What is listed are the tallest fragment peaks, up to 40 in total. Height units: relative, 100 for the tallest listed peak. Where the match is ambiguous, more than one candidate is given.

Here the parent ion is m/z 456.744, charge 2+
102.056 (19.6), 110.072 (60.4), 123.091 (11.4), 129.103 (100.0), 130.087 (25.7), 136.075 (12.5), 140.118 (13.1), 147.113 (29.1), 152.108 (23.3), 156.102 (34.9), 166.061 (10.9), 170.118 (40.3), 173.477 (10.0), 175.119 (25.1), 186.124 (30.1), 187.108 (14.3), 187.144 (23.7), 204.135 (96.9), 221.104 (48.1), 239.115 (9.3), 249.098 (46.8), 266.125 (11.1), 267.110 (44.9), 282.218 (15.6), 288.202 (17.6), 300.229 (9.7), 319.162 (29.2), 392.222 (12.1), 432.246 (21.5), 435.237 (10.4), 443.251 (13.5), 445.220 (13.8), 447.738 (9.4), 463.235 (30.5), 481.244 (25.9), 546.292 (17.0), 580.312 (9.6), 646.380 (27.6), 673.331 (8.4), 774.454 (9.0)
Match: EHK(hib)LDGK (confidence 90%)
Modifications: hydroxyisobutyrylation on K3; Elemental formula: C39H65N11O14; Theoretical neutral mass: 911.4712 Da; Explained intensity: 64%; Backbone bonds with an ion: 6 of 6; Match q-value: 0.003; Source protein: Heterogeneous nuclear ribonucleoprotein D-like (Hnrnpdl, Q9Z130); Species: Mus musculus; Neutral mass: 911.473 Da
Fragment annotation:
102.056 (19.6) a1, 110.072 (60.4) imm(H), 123.091 (11.4) ?, 129.103 (100.0) y1-H2O, 130.087 (25.7) y1-NH3, 136.075 (12.5) ?, 140.118 (13.1) ?, 147.113 (29.1) y1, 152.108 (23.3) ?, 156.102 (34.9) ?, 166.061 (10.9) ?, 170.118 (40.3) ?, 173.477 (10.0) ?, 175.119 (25.1) ?, 186.124 (30.1) y2-H2O, 187.108 (14.3) y2-NH3, 187.144 (23.7) ?, 204.135 (96.9) y2, 221.104 (48.1) ?, 239.115 (9.3) a2, 249.098 (46.8) b2-H2O, 266.125 (11.1) ?, 267.110 (44.9) b2, 282.218 (15.6) ?, 288.202 (17.6) ?, 300.229 (9.7) ?, 319.162 (29.2) y3, 392.222 (12.1) y6++, 432.246 (21.5) y4, 435.237 (10.4) ?, 443.251 (13.5) K(hib)LD internal, 445.220 (13.8) ?, 447.738 (9.4) p-H2O++, 463.235 (30.5) b3-H2O, 481.244 (25.9) b3, 546.292 (17.0) ?, 580.312 (9.6) HK(hib)LD internal, 646.380 (27.6) y5, 673.331 (8.4) ?, 774.454 (9.0) ?

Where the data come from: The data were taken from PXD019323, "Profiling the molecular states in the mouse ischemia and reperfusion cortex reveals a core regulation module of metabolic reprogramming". The sample is from Mus musculus. Protein cleavage by trypsin. Instrument: Q Exactive Plus; fragmentation: HCD.